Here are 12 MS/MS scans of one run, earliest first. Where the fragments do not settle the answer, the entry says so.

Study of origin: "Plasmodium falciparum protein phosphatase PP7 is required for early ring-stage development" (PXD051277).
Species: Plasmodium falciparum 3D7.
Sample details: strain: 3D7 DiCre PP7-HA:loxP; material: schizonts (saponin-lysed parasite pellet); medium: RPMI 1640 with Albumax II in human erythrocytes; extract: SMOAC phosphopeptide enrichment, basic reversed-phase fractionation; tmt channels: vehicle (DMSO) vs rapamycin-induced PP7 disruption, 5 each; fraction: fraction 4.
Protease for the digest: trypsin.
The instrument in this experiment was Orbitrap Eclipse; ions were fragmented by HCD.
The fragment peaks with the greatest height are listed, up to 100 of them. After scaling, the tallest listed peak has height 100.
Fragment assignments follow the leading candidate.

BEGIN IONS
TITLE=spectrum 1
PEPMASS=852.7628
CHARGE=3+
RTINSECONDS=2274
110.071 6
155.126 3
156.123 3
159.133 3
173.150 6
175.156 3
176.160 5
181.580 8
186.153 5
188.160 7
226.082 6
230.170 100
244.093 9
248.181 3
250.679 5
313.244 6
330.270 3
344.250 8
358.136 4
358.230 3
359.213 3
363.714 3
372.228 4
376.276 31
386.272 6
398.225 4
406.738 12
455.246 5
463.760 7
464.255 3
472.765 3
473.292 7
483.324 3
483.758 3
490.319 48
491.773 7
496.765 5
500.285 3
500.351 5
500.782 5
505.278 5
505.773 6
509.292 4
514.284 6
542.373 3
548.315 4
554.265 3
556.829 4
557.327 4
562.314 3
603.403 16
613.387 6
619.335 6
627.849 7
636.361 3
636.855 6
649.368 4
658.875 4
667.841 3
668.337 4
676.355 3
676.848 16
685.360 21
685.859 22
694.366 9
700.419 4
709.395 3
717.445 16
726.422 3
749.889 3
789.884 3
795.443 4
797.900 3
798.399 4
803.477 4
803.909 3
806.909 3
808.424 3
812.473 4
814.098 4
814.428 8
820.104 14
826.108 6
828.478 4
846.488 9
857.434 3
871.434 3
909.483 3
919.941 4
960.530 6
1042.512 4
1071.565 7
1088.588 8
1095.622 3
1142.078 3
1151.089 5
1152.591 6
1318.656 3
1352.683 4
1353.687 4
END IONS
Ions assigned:
y1 +K(+229.16)	376.276
y2 +N	490.319
y3 +I	603.403
y4 +N	717.445
y5 +E	846.488
y6 +N	960.530
y7 +Q	1088.588
b1 +(+229.16)-R	386.272
b2 +R	542.373
b4^2 +SN	372.228
y2-17	473.292
y4-17	700.419
y5-18	828.478
y7-17	1071.565
b4-17	726.422
b4-17^2	363.714
b5-98	812.473
b5-98^2	406.738
b6-98^2	463.760
b7-98^2	514.284
b7-18^2	554.265
b9-98^2	627.849
b10-98^2	685.360
int(NDQ)	358.136
tag ion	230.170
b10-98^2 13C	685.859
Assignment: (+229.16)-RRSNS(+79.97)NTINDQNENINK(+229.16) isolated at M+1 - good

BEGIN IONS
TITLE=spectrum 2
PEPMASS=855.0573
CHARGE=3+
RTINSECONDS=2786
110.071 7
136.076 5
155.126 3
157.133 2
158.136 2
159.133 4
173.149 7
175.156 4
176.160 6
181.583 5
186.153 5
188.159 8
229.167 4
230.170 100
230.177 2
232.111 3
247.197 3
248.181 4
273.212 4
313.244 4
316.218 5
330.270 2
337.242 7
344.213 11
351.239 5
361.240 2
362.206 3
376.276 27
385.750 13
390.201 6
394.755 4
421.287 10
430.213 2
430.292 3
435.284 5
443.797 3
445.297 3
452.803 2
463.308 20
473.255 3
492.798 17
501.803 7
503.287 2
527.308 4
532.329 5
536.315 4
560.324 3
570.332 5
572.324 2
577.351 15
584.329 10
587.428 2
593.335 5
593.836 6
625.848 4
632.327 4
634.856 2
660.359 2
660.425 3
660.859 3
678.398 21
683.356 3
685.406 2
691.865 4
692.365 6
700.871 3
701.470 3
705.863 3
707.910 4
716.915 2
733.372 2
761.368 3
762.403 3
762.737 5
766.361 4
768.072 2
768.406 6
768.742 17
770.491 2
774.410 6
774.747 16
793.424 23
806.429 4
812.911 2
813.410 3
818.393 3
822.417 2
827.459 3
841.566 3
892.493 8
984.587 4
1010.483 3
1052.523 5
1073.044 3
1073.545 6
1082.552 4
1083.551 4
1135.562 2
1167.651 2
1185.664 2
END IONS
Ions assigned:
y1 +K(+229.16)	376.276
y2 +S	463.308
y3 +N	577.351
y4 +T	678.398
y5 +D	793.424
y6 +V	892.493
y7 +C(+57.02)	1052.523
b1 +(+229.16)-N	344.213
b2 +K(+229.16)	701.470
b2^2	351.239
y2-18	445.297
y3-17	560.324
y8-64	1135.562
b3-98	770.491
b3-98^2	385.750
b4-98^2	435.284
b5-98	984.587
b5-98^2	492.798
a1	316.218
tag ion	230.170
Assignment: (+229.16)-NK(+229.16)S(+79.97)VDS(+79.97)NM(+15.99)C(+57.02)VDTNSK(+229.16) isolated at M+1 - firm

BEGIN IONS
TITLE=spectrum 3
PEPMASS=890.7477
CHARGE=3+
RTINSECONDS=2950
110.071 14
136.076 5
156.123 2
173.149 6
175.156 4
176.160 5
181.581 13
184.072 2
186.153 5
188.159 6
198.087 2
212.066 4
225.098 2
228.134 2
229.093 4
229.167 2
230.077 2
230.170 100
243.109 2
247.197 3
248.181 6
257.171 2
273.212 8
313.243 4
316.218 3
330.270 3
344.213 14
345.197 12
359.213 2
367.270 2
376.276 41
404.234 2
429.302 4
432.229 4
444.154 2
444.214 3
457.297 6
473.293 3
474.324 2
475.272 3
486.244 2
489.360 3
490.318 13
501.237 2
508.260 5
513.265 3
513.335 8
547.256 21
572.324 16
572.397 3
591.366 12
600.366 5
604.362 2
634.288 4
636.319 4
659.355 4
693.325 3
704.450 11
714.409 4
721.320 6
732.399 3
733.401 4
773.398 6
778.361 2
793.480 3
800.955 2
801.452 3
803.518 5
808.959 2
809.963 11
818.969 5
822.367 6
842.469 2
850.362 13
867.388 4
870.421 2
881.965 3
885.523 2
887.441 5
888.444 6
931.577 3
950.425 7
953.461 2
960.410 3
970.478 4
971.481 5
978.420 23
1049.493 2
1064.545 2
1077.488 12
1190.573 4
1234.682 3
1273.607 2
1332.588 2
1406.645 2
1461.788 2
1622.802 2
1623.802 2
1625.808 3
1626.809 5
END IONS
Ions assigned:
y1 +K(+229.16)	376.276
y2 +H	513.335
y2^2	257.171
y3 +S	600.366
y4 +N	714.409
y5 +Q	842.469
b1 +(+229.16)-N	344.213
b2 +I	457.297
b3 +D	572.324
b4 +S	659.355
b5 +N	773.398
b6 +N	887.441
b6-17	870.421
b7-98	970.478
a1	316.218
a2	429.302
imm. H	110.071
tag ion	230.170
b6 13C	888.444
b7-98 13C	971.481
Assignment: (+229.16)-NIDSNNT(+79.97)MNDLGNNQNSHK(+229.16) isolated at M+2 - firm

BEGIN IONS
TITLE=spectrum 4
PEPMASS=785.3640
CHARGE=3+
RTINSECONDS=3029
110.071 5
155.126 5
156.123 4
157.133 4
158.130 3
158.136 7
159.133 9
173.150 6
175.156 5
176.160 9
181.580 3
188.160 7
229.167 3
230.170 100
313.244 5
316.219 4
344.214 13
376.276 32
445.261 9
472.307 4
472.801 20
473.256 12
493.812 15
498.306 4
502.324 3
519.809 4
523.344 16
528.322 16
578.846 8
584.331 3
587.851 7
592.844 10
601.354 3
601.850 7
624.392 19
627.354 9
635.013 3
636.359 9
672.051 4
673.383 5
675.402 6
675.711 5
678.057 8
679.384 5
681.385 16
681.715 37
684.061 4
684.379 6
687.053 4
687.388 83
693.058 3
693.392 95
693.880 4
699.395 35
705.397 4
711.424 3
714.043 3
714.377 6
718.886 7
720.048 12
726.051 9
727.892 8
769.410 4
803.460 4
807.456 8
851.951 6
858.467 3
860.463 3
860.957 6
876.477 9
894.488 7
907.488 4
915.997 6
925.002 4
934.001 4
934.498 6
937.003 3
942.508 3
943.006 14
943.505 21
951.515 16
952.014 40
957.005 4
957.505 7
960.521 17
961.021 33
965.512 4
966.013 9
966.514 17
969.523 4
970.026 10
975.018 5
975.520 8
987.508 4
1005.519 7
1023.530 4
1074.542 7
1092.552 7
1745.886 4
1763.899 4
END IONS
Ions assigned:
y1 +K(+229.16)	376.276
y2 +F	523.344
y3 +T	624.392
b1 +(+229.16)-N	344.214
b2 +E	473.256
b4^2 +K(+229.16)R	493.812
y5-98	807.456
b5-98^2	528.322
b6-98^2	592.844
a1	316.219
a2	445.261
tag ion	230.170
Assignment: (+229.16)-NEK(+229.16)RS(+79.97)ES(+79.97)NS(+79.97)TFK(+229.16) - good

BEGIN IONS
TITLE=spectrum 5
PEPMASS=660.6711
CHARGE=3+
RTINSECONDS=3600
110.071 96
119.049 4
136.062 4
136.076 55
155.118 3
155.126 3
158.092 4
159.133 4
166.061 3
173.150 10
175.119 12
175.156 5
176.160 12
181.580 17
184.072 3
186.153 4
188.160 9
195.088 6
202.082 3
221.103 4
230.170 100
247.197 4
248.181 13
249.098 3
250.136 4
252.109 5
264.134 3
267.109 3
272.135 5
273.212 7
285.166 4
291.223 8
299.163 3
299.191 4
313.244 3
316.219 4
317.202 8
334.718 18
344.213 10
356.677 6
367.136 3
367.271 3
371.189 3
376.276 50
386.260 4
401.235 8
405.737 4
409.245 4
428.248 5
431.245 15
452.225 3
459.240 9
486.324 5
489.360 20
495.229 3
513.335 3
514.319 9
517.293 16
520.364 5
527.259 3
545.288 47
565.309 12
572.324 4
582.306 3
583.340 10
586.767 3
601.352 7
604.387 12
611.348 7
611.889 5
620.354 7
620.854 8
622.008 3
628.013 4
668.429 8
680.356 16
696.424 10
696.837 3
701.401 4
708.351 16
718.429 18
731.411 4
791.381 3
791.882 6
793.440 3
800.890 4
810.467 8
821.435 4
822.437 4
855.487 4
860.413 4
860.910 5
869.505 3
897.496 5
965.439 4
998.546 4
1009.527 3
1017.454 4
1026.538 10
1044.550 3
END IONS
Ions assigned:
y1 +K(+229.16)	376.276
y2 +L	489.360
y3 +D	604.387
y4 +N	718.429
y5 +H	855.487
y5^2	428.248
b1 +(+229.16)-N	344.213
b2 +G	401.235
b3 +L	514.319
y4-17	701.401
b4-98	583.340
b5-98	696.424
b6-98	810.467
b7-98	897.496
b8-98	1026.538
b9-98^2	582.306
b11-98^2	696.837
a1	316.219
a3	486.324
int(HND)	367.136
imm. H	110.071
tag ion	230.170
Assignment: (+229.16)-NGLS(+79.97)INSEHNDLK(+229.16) isolated at M+1 - good; or (+229.16)-NGLSINS(+79.97)EHNDLK(+229.16) isolated at M+1 - speculative

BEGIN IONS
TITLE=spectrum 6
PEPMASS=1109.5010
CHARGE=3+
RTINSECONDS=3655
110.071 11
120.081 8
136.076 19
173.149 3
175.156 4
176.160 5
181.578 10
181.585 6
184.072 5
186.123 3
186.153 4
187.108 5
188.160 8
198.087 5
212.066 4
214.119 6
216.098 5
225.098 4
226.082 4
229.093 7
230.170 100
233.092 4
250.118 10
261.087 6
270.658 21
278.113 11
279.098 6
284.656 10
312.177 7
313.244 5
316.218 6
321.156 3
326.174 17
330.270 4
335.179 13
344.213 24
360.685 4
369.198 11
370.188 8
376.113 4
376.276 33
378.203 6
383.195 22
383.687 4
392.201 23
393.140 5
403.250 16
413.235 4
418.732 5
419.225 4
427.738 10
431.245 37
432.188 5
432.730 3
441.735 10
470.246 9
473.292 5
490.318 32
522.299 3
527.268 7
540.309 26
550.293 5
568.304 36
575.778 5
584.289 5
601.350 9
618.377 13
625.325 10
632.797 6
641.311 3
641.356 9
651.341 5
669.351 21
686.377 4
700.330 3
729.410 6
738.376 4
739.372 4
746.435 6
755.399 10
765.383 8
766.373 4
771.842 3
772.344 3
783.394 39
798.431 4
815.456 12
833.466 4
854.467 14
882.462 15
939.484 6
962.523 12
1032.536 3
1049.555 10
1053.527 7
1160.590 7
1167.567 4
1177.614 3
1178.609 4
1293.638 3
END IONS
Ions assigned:
y1 +K(+229.16)	376.276
y2 +N	490.318
y3 +Q	618.377
y4 +Q	746.435
b1 +(+229.16)-N	344.213
b2 +S	431.245
b3 +H	568.304
b3^2	284.656
b4 +T	669.351
b4^2	335.179
b5 +N	783.394
b5^2	392.201
b6 +V	882.462
b6^2	441.735
b7 +G	939.484
b7^2	470.246
b8 +N	1053.527
b8^2	527.268
b9 +N	1167.567
b9^2	584.289
b10^2 +N	641.311
y2-17	473.292
y3-17	601.350
y4-17	729.410
y5-98	815.456
y6-98	962.523
y7-98	1049.555
y8-98	1177.614
b2-18	413.235
b3-18	550.293
b4-18	651.341
b4-18^2	326.174
b5-18	765.383
b5-17	766.373
b5-18^2	383.195
b5-17^2	383.687
b6-18^2	432.730
b9-17^2	575.778
b10-17^2	632.797
b12-17^2	771.842
a1	316.218
a2	403.250
a3	540.309
a4	641.356
a5	755.399
a6	854.467
int(NV-28)	186.123
int(TN-18)	198.087
int(NV)	214.119
int(TN)	216.098
int(SH)	225.098
int(NN)	229.093
int(NY-28)	250.118
int(NY)	278.113
int(YD)	279.098
int(NYD)	393.140
imm. H	110.071
imm. F	120.081
imm. Y	136.076
tag ion	230.170
b12-17^2 13C	772.344
y8-98 13C	1178.609
Assignment: (+229.16)-NSHTNVGNNNYDVNYDQSFS(+79.97)QQNK(+229.16) isolated at M+1 - fair; or (+229.16)-NSHTNVGNNNYDVNYDQS(+79.97)FSQQNK(+229.16) isolated at M+1 - speculative

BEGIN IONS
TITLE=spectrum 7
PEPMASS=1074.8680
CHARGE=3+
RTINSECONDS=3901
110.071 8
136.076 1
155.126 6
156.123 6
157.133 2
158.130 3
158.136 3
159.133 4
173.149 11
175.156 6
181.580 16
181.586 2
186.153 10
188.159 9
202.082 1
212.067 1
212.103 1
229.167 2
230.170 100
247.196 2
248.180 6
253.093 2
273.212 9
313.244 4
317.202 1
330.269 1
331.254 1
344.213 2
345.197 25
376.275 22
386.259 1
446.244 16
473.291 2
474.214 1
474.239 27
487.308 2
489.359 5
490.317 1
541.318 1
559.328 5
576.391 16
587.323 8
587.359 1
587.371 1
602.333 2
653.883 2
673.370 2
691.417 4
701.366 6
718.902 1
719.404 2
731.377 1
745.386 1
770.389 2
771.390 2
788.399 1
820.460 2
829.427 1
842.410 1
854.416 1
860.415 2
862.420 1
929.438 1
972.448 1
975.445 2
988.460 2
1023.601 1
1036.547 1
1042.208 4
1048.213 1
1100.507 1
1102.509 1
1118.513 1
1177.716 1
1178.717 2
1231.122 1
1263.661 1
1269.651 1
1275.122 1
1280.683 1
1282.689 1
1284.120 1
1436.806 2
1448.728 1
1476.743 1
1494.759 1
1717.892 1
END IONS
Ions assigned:
y1 +K(+229.16)	376.275
y2 +L	489.359
y3 +S	576.391
y4 +D	691.417
y5 +E	820.460
y6 +K(+229.16)	1177.716
y7^2 +E	653.883
b1 +(+229.16)-D	345.197
b2 +E	474.239
b3 +I	587.323
b4 +N	701.366
b5 +S	788.399
b5-18	770.389
b8-98	1100.507
a1	317.202
a2	446.244
a3	559.328
a4	673.370
int(EK(+229.16)D)	602.333
int(DEEK(+229.16))	731.377
tag ion	230.170
b5-18 13C	771.390
y6 13C	1178.717
Assignment: (+229.16)-DEINSS(+79.97)NEK(+229.16)DDEEK(+229.16)EDSLK(+229.16) isolated at M+2 - fair; or (+229.16)-DEINSS(+79.97)N(+0.98)EK(+229.16)DDEEK(+229.16)EDSLK(+229.16) isolated at M+1 - speculative; or (+229.16)-DEINS(+79.97)SNEK(+229.16)DDEEK(+229.16)EDSLK(+229.16) isolated at M+2 - speculative

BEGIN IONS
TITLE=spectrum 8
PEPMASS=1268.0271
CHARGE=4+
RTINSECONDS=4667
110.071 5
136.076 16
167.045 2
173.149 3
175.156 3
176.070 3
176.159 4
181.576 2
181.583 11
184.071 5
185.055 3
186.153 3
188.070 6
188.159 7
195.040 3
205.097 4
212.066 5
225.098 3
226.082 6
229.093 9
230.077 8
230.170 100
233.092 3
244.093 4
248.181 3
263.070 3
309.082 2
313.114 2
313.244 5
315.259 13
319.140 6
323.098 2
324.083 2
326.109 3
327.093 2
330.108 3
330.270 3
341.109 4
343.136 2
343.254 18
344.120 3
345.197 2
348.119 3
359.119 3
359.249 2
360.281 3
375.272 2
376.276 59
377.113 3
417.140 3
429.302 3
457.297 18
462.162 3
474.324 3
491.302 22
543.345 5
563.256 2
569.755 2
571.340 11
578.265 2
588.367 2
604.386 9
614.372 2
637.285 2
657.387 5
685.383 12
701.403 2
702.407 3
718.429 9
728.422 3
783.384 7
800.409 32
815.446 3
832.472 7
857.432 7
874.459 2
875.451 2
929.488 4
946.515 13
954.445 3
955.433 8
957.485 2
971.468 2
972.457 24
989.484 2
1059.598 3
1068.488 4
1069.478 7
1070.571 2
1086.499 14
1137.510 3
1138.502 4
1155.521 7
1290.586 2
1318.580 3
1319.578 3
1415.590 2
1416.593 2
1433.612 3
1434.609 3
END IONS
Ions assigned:
y1 +K(+229.16)	376.276
y2 +D	491.302
y3 +L	604.386
y4 +N	718.429
y5 +N	832.472
y6 +N	946.515
y7 +I	1059.598
b1 +(+229.16)-L	343.254
b2 +N	457.297
b3 +N	571.340
b4 +N	685.383
b5 +D	800.409
b6 +G	857.432
b7 +D	972.457
b8 +N	1086.499
y1-17	359.249
y4-17	701.403
y5-17	815.446
y6-17	929.488
b5-17	783.384
b7-18	954.445
b7-17	955.433
b8-18	1068.488
b8-17	1069.478
b9-98	1155.521
b10-98	1318.580
b11-98	1433.612
a1	315.259
a2	429.302
a3	543.345
a4	657.387
int(NE-18)	226.082
int(NN)	229.093
int(ND)	230.077
int(NE)	244.093
int(DM(+15.99))	263.070
int(DNE-18)	341.109
int(NNN)	343.136
int(NND)	344.120
int(DNE)	359.119
int(NDM(+15.99))	377.113
int(YNER)	563.256
imm. H	110.071
imm. Y	136.076
tag ion	230.170
y4-17 13C	702.407
b10-98 13C	1319.578
b11-98 13C	1434.609
Assignment: (+229.16)-LNNNDGDNS(+79.97)YDNENDM(+15.99)INNDYNERHS(+79.97)GNNSYINNNLDK(+229.16) isolated at M+2 - speculative; or (+229.16)-LNNNDGDNS(+79.97)YDNENDM(+15.99)INNDYNERHSGNNS(+79.97)YINNNLDK(+229.16) isolated at M+2 - speculative; or (+229.16)-LNNNDGDNS(+79.97)YDNENDM(+15.99)INNDY(+79.97)NERHSGNNSYINNNLDK(+229.16) isolated at M+2 - speculative; or (+229.16)-LNNNDGDNS(+79.97)YDNENDM(+15.99)INNDYNERHSGNNSY(+79.97)INNNLDK(+229.16) isolated at M+2 - speculative

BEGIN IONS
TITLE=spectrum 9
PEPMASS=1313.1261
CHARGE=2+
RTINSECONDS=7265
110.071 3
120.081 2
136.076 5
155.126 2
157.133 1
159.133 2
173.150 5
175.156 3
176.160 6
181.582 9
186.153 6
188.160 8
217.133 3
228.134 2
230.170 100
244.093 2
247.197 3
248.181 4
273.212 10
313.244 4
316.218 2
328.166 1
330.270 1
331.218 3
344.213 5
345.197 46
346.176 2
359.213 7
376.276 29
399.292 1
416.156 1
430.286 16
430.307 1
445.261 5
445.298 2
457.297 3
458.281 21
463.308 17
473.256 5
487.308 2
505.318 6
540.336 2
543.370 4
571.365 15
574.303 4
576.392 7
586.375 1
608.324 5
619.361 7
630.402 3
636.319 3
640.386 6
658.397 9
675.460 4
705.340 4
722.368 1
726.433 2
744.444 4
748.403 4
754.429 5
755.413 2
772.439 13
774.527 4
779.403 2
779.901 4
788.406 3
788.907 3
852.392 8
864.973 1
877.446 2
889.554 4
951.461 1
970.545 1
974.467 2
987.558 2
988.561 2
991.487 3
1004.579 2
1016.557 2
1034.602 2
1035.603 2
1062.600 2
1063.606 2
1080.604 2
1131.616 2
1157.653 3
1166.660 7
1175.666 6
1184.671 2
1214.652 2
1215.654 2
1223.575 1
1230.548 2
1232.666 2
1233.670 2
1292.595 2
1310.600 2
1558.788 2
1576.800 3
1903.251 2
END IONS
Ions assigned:
y1 +K(+229.16)	376.276
y2 +S	463.308
y3 +I	576.392
y4 +V	675.460
y5 +V	774.527
y6 +D	889.554
y7 +D	1004.579
b1 +(+229.16)-E	359.213
b2 +N	473.256
b3 +Y	636.319
y2-18	445.298
y7-17	987.558
b4-98	705.340
b5-98	1062.600
a1	331.218
a2	445.261
a3	608.324
imm. Y	136.076
tag ion	230.170
b5-98 13C	1063.606
Assignment: (+229.16)-ENYS(+79.97)K(+229.16)S(+79.97)T(+79.97)IDDVVISK(+229.16) - good

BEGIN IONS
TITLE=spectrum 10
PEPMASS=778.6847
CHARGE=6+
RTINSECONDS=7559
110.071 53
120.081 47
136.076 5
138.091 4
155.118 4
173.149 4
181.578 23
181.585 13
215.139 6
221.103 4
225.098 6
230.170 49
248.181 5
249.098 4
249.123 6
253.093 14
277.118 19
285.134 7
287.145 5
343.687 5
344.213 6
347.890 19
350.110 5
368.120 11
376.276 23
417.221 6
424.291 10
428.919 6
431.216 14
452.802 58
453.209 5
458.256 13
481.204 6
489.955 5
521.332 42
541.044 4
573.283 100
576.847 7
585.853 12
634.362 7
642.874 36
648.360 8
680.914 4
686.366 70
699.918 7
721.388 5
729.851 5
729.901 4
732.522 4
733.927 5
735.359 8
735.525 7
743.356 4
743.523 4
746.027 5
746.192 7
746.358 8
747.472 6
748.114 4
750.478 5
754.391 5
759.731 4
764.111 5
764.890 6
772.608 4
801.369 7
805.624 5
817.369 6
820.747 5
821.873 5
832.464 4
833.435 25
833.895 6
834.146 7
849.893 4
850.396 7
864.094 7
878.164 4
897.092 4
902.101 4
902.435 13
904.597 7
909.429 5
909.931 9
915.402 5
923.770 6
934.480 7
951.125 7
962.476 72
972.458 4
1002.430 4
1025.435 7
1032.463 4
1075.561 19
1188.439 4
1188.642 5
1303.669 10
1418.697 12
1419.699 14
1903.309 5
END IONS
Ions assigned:
y1 +K(+229.16)	376.276
y3^2 +NK(+229.16)	424.291
y4 +G	904.597
y4^2	452.802
y5^2 +H	521.332
y5^3	347.890
y6^2 +E	585.853
y7^2 +N	642.874
y7^3	428.919
b1 +(+229.16)-N	344.213
b2 +N	458.256
b3 +D	573.283
b4 +I	686.366
b5 +F	833.435
b6 +E	962.476
b7 +I	1075.561
b8 +L	1188.642
b9 +D	1303.669
b10 +D	1418.697
b13^2 +HFD	909.429
y6-18^2	576.847
y7-17^2	634.362
y9-98^2	733.927
a6	934.480
int(DH-28)	225.098
int(FE-28)	249.123
int(DH)	253.093
int(FE)	277.118
int(HF)	285.134
int(DDH)	368.120
int(LDDH)	481.204
imm. H	110.071
imm. F	120.081
tag ion	230.170
b13^2 13C	909.931
b10 13C	1419.699
Assignment: (+229.16)-NNDIFEILDDHFDEDS(+79.97)DRPEDM(+15.99)NS(+79.97)INEHGNK(+229.16)K(+229.16) isolated at M+1 - good

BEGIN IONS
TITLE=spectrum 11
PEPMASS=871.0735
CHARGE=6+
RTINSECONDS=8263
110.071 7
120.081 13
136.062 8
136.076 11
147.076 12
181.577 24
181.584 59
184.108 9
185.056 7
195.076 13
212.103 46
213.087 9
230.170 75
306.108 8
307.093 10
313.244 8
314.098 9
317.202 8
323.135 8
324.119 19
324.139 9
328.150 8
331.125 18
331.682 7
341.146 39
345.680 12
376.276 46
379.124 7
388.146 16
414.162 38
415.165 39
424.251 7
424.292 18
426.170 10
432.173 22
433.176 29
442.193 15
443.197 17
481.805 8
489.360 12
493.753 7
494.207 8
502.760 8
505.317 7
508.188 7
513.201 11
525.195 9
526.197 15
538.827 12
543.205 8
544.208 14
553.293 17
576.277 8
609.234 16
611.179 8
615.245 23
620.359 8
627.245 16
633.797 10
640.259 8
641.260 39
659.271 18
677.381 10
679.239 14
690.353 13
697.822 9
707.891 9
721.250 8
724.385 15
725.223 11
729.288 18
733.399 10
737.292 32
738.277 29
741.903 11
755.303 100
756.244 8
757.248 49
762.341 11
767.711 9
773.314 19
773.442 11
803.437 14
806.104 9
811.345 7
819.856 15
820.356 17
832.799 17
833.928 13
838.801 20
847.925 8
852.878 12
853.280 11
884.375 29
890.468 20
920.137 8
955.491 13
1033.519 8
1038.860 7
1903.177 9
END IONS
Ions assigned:
y1 +K(+229.16)	376.276
y3^2 +NK(+229.16)	424.292
y4^2 +D	481.805
y5^2 +N	538.827
y6^2 +Y	620.359
y7^2 +N	677.381
y8^2 +E	741.903
b2 +(+229.16)-GH	424.251
b3 +E	553.293
b4 +H	690.353
b4^2	345.680
b5 +L	803.437
b6 +S	890.468
b7^2 +N	502.760
b8^2 +M(+15.99)	576.277
b10^2 +NE	697.822
b11^2 +E	762.341
b12^2 +D	819.856
b13^2 +E	884.375
y10-98^2	833.928
b7-18^2	493.753
b12-17^2	811.345
imm. H	110.071
imm. F	120.081
imm. Y	136.076
tag ion	230.170
b12^2 13C	820.356
Assignment: (+229.16)-GHEHLSNM(+15.99)NEEDEIENEIK(+229.16)DDNFELS(+79.97)DENYNDNK(+229.16)K(+229.16) isolated at M+1 - good

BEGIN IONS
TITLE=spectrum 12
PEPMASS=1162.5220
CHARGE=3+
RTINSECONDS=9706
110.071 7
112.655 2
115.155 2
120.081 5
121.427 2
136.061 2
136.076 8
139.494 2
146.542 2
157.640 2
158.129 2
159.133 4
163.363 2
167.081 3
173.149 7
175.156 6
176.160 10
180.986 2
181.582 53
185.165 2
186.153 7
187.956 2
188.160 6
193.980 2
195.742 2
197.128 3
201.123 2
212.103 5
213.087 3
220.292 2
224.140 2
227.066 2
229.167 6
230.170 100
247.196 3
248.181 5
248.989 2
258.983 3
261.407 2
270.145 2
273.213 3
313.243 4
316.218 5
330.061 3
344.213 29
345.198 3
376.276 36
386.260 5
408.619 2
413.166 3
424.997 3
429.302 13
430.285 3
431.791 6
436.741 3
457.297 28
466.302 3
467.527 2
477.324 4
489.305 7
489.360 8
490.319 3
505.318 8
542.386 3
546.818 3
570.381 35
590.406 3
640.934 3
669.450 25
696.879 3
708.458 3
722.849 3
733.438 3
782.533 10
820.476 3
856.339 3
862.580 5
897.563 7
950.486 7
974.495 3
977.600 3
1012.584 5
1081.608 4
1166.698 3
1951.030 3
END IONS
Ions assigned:
y1 +K(+229.16)	376.276
y2 +E	505.318
y3 +K(+229.16)	862.580
y3^2	431.791
y4 +D	977.600
y4^2	489.305
y5^2 +D	546.818
b1 +(+229.16)-N	344.213
b2 +I	457.297
b3 +I	570.381
b4 +V	669.450
b5 +I	782.533
b6 +D	897.563
b7 +D	1012.584
b8-98	1081.608
a1	316.218
a2	429.302
a3	542.386
imm. F	120.081
tag ion	230.170
Assignment: (+229.16)-NIIVIDDS(+79.97)LPNNS(+79.97)NS(+79.97)T(+79.97)FDDK(+229.16)EK(+229.16) - good